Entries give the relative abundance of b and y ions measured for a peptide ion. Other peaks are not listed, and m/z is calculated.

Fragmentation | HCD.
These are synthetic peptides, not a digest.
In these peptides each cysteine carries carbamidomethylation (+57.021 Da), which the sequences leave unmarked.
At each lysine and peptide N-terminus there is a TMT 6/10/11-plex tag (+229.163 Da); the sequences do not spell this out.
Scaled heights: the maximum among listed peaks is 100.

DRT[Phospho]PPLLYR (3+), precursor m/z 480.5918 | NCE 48
175.12	100	y1
251.15	79	b2^2
331.21	3	y5^2
338.18	18	y2
341.66	5	b3^2
345.20	83	b1
379.73	3	y6^2
451.27	33	y3
501.30	5	b2
564.35	32	y4
661.40	59	y5
758.46	26	y6

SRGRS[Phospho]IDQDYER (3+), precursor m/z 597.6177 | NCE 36
175.12	100	y1
304.16	4	y2
343.72	24	b4^2
467.22	69	y3
473.30	4	b2
530.32	4	b3
582.25	8	y4
710.31	45	y5
825.34	7	y6
938.42	10	y7

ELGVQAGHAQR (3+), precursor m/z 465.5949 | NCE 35
175.12	14	y1
256.14	21	y4^2
284.65	10	y5^2
303.18	7	y2
320.17	6	y6^2
359.21	10	b1
374.21	27	y3
384.20	2	y7^2
472.30	12	b2
511.27	17	y4
518.79	1	y10^2
529.32	100	b3
546.80	1	b9^2
568.30	42	y5
628.39	55	b4
639.33	46	y6
756.45	13	b5
767.39	12	y7
827.48	4	b6
884.50	8	b7

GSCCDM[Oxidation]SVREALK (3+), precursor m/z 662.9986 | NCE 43
287.19	26	b1
374.22	26	b2
376.28	100	y1
423.27	8	y5^2
472.81	44	y6^2
489.36	43	y2
516.32	24	y7^2
534.25	32	b3
560.40	44	y3
589.84	2	y8^2
689.44	39	y4
694.28	13	b4
809.31	74	b5
1611.71	4	b12

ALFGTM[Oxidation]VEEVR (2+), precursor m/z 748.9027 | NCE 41
175.12	66	y1
274.19	87	y2
301.21	100	b1
403.23	26	y3
414.29	65	b2
532.27	8	y4
561.36	32	b3
618.38	23	b4
631.34	13	y5
719.43	37	b5
866.46	8	b6
1094.58	1	b8

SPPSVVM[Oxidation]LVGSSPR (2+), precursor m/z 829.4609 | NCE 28
175.12	4	y1
272.17	4	y2
317.20	98	b1
359.20	6	y3
414.26	2	b2
503.26	7	y5
598.34	3	b4
602.33	3	y6
622.84	3	y12^2
671.36	100	y13^2
697.41	6	b5
715.41	4	y7
796.48	6	b6
862.45	3	y8
961.51	2	y9
1056.60	2	b8
1244.67	3	y12
1299.72	1	b11
1341.72	20	y13

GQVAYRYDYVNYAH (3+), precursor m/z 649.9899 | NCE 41
156.08	100	y1
227.11	14	y2
287.19	5	b1
390.18	1	y3
415.25	13	b2
452.76	5	b6^2
514.32	12	b3
585.36	15	b4
591.81	65	b8^2
673.34	16	b9^2
722.87	6	b10^2
748.42	5	b5
779.90	19	b11^2
861.43	2	b12^2
1182.61	2	b8
1558.79	1	b11

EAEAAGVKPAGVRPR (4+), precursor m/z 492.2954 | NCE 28
175.12	13	y1
264.17	3	y4^2
272.17	14	y2
292.68	7	y5^2
359.21	10	b1
370.58	20	y8^3
376.73	81	y7^2
403.60	14	y9^3
422.60	57	y10^3
428.27	4	y3
430.25	20	b2
446.28	42	y11^3
469.96	94	y12^3
512.98	10	y13^3
536.66	26	y14^3
555.36	52	y8^2
559.29	80	b3
565.67	16	b13^3
584.36	10	y5
598.02	19	b14^3
604.89	9	y9^2
607.86	100	b8^2
630.33	74	b4
633.40	48	y10^2
655.40	6	y6
668.92	22	y11^2
701.37	17	b5
704.44	9	y12^2
720.42	4	b11^2
752.45	51	y7
758.39	42	b6
804.48	4	y14^2
857.46	6	b7